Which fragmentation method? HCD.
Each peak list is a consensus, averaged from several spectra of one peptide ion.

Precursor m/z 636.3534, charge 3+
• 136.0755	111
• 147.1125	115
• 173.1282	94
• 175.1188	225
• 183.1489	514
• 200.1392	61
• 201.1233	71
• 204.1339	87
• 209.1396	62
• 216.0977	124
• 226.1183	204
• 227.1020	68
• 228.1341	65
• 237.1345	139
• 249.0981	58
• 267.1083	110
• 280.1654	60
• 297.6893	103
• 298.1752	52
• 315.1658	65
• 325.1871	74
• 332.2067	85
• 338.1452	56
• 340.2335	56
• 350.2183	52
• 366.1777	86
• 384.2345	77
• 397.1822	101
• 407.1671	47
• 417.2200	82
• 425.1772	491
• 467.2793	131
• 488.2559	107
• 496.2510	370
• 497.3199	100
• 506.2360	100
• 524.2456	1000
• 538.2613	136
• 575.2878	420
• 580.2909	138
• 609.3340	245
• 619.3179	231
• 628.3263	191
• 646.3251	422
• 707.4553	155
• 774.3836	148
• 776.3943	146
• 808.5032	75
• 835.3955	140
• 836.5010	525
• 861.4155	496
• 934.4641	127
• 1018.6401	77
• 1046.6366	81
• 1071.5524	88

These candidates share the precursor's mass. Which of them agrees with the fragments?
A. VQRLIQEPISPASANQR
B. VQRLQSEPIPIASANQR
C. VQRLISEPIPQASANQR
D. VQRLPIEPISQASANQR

Select D (VQRLPIEPISQASANQR). Matches among the b and y ions: 8 for A, 8 for B, 9 for C and 16 for D.

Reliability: near certain
Peak annotations: y1 at 175.1188, a2 at 200.1392, b2 at 228.1341, internal PIS-H2O at 280.1654, b5^2+ at 297.6893, internal PIS at 298.1752, b3 at 384.2345, y3 at 417.2200, b8^2+ at 467.2793, y4 at 488.2559, b4 at 497.3199, y5 at 575.2878, y6 at 646.3251, b6 at 707.4553, y7 at 774.3836, a7 at 808.5032, b7 at 836.5010, y8 at 861.4155, a9 at 1018.6401, b9 at 1046.6366, y10 at 1071.5524